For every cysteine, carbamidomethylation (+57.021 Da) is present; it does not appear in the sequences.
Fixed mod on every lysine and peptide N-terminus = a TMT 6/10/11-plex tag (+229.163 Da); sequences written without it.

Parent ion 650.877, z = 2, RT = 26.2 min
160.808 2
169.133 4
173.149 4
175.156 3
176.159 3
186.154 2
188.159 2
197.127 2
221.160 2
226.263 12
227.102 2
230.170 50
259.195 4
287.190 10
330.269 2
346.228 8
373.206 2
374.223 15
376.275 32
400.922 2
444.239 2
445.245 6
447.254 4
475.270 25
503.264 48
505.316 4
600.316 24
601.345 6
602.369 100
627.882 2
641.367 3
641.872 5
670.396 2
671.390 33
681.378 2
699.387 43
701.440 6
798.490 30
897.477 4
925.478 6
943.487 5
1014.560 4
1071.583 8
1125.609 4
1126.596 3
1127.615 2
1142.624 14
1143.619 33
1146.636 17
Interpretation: GSEPVPEK, 99%
Mods: only the fixed ones; Explained intensity: 75%; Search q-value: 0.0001; Protein match: Stromal membrane-associated protein 2 (SMAP2, Q8WU79); Order not shown by the fragments: none
Fragment matches: {"y1+ +K": 376.275, "y2+ +E": 505.316, "y3+ +P": 602.369, "y4+ +V": 701.440, "y5+ +P": 798.490, "y7+ +SE": 1014.560, "b1+ +G": 287.190, "b2+ +S": 374.223, "b3+ +E": 503.264, "b4+ +P": 600.316, "b5+ +V": 699.387, "b7+ +PE": 925.478, "b5-H2O+": 681.378, "a1+": 259.195, "a2+": 346.228, "a3+": 475.270, "a5+": 671.390, "precursor-H2O++": 641.872, "int(PV-CO)": 169.133, "int(PV)": 197.127, "int(EP)": 227.102, "cleaved tag": 230.170}

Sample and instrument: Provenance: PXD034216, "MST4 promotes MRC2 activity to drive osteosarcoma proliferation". Sample from Homo sapiens. The sample: strain: SaOS-2; material: osteosarcoma cells; tmt mix: MST4 overexpression and empty vector control, three replicates each. The enzyme used for digestion was trypsin. Spectra from Orbitrap Fusion, fragmentation method HCD.